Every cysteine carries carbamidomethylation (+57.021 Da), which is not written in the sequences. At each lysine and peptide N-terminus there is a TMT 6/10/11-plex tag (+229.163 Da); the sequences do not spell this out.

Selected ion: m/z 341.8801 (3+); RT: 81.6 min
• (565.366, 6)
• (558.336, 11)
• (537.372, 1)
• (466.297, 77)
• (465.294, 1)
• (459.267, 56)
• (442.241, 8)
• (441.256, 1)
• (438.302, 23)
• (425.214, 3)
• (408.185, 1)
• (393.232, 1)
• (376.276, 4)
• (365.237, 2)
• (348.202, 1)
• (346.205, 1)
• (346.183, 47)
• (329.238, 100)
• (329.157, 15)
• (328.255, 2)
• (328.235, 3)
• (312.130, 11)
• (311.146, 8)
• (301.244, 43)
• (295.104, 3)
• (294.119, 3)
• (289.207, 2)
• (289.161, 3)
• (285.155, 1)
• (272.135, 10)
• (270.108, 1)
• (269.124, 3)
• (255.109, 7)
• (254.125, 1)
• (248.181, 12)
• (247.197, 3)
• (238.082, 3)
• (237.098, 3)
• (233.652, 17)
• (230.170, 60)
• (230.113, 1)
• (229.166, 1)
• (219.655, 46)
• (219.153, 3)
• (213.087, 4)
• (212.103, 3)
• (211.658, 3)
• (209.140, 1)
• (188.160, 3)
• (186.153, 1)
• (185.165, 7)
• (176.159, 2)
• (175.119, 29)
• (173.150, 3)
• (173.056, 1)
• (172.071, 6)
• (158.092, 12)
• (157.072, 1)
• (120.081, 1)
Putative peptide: VHVIGNR (0.99)
Molecular formula: C42[13C]4H79N14[15N]O11; Calculated monoisotopic mass: 1022.6188 Da; Mass error: -0.3 ppm; Explained intensity: 77%; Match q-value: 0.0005; Taxon: Homo sapiens; Measured neutral mass: 1022.618 Da
Peaks accounted for:
329.238,b1
466.297,b2
230.170,whole tag
459.267,y4
346.183,y3
301.244,a1
175.119,y1
438.302,a2
233.652,b2++
329.157,y3-NH3
158.092,y1-NH3
558.336,y5
272.135,y2-NH3
442.241,y4-NH3
172.071,int(GN)
565.366,b3
289.161,y2
537.372,a3
285.155,int(IGN)
441.256,y4-H2O
348.202,y6++

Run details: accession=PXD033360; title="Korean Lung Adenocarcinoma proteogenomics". Origin (species): Homo sapiens. Conditions of this sample: material: lung tissue; clinical group: never-smoker lung adenocarcinoma without EGFR or ALK alteration; extract: tryptic peptides, high-pH reversed-phase fraction, global proteome; fraction: 7. Proteins were digested with trypsin. Fragment spectra were generated by HCD and measured on Q Exactive.